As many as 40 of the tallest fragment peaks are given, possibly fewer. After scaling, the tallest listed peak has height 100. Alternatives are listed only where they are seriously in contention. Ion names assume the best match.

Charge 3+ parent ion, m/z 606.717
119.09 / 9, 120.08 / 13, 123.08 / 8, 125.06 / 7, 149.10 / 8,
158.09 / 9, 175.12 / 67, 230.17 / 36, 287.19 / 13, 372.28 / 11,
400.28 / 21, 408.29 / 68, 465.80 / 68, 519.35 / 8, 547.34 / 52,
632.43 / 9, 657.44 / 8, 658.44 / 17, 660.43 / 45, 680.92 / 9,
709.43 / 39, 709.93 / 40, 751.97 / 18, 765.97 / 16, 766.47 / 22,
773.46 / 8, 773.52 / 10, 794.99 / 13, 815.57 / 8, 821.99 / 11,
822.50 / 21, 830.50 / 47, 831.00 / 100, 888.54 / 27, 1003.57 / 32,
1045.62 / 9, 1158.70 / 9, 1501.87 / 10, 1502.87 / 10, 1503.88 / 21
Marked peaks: 175.12 is y1; 815.57 is y5; 408.29 is y5^2+; 465.80 is y6^2+; 1045.62 is y7; 1158.70 is y8; 709.93 is y10^2+; 766.47 is y11^2+; 287.19 is b1; 400.28 is b2; 547.34 is b3; 660.43 is b4; 773.52 is b5; 888.54 is b6; 1003.57 is b7; 680.92 is b8^2+; 709.43 is b9^2+; 765.97 is b10^2+; 158.09 is y1-NH3; 372.28 is a2; 519.35 is a3; 632.43 is a4; 120.08 is immonium F; 230.17 is whole tag
Candidates:
1) [+229.1629]-GLFIIDDK[+229.1629]GILR (99%)
Theoretical neutral mass: 1817.1181 Da; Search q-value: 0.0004; From protein: Peroxiredoxin-1 (Prdx1, P35700); Residues: 129-140; Species: Mus musculus; Residues the ladder does not order: none

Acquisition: The sample analysed here came from Mus musculus. Experimental condition: strain: C57BL/6N; material: small intestine; extract: glycopeptide enriched (ZIC-HILIC); sex: 5 male and 5 female mice plus pooled reference in one TMT set. Digestion protease: trypsin. Which instrument and fragmentation? Orbitrap Exploris 240 and HCD.